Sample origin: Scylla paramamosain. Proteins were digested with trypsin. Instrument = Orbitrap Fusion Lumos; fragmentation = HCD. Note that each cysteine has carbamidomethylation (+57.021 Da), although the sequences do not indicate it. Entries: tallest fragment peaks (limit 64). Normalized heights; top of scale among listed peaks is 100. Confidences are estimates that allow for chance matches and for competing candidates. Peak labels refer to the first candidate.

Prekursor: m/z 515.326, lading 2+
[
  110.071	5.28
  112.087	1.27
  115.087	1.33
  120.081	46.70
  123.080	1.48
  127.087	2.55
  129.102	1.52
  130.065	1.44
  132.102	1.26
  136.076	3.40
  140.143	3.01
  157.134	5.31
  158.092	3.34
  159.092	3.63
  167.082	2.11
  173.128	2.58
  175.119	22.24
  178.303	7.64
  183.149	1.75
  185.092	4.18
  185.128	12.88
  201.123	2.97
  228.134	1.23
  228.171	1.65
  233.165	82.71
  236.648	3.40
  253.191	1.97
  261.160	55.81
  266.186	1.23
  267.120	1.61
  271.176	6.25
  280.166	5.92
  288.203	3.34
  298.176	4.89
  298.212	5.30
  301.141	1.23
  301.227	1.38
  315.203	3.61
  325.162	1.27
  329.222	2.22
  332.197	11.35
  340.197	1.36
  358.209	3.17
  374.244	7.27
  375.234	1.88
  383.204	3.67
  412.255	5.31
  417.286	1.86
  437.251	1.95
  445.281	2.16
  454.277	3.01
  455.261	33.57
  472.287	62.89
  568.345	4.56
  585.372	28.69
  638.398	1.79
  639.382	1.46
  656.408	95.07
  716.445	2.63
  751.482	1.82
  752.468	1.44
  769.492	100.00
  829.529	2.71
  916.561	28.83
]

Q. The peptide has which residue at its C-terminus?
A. R (arginine).

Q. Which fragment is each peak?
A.
| m/z | ion |
|---|---|
| 175.119 | y1 +R |
| 288.203 | y2 +L |
| 375.234 | y3 +S |
| 472.287 | y4 +P |
| 236.648 | y4(2+) |
| 585.372 | y5 +L |
| 656.408 | y6 +A |
| 769.492 | y7 +I |
| 916.561 | y8 +F |
| 261.160 | b2 +IF |
| 374.244 | b3 +I |
| 445.281 | b4 +A |
| 158.092 | y1-NH3 |
| 271.176 | y2-NH3 |
| 358.209 | y3-NH3 |
| 454.277 | y4-H2O |
| 455.261 | y4-NH3 |
| 228.134 | y4-NH3(2+) |
| 568.345 | y5-NH3 |
| 638.398 | y6-H2O |
| 639.382 | y6-NH3 |
| 751.482 | y7-H2O |
| 752.468 | y7-NH3 |
| 233.165 | a2 |
| 417.286 | a4 |
| 157.134 | IA-CO internal |
| 167.082 | PS-H2O internal |
| 173.128 | SL-CO internal |
| 185.092 | PS internal |
| 185.128 | IA internal |
| 201.123 | SL internal |
| 280.166 | LPS-H2O internal |
| 298.176 | LPS internal |
| 298.212 | IAL internal |
| 332.197 | FIA internal |
| 112.087 | R-NH3 immonium |
| 120.081 | F immonium |

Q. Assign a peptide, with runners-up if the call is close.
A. IFIALPSLR [99%]